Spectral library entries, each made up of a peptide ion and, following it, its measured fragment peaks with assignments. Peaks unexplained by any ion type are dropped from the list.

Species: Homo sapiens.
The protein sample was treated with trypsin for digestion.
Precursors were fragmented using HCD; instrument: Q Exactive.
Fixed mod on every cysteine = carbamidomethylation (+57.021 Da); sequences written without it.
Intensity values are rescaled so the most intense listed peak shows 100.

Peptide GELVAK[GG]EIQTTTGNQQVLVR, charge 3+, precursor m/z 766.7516
101.07	11	immonium Q
102.06	6	immonium E
159.08	27	a2+
175.12	54	y1+
185.09	10	int. TT-H2O
185.17	25	int. LV-CO
187.07	72	b2+
203.10	5	int. TT
213.16	11	int. LV
228.13	6	int. QV
242.15	7	int. IQ
272.16	12	a3+
274.19	26	y2+
300.16	100	b3+
314.18	10	int. AK[GG]
371.19	11	int. EIQ
371.23	12	a4+
372.19	10	int. K[GG]E
387.27	42	y3+
399.22	14	b4+
413.25	7	int. VAK[GG]
443.23	15	int. AK[GG]E
470.26	6	b5+
485.27	13	int. K[GG]EI
486.34	24	y4+
542.30	5	int. VAK[GG]E
556.31	12	int. AK[GG]EI
613.33	6	int. K[GG]EIQ
614.40	26	y5+
663.86	5	y12-H2O++
684.37	7	b12-H2O++
712.40	6	b6+
742.46	15	y6+
841.44	6	b7+
856.50	15	y7+
896.50	5	y8-NH3+
913.52	50	y8+
1014.57	37	y9+
1115.62	19	y10+
1216.67	23	y11+
1344.73	10	y12+
Chance of being right: 0.99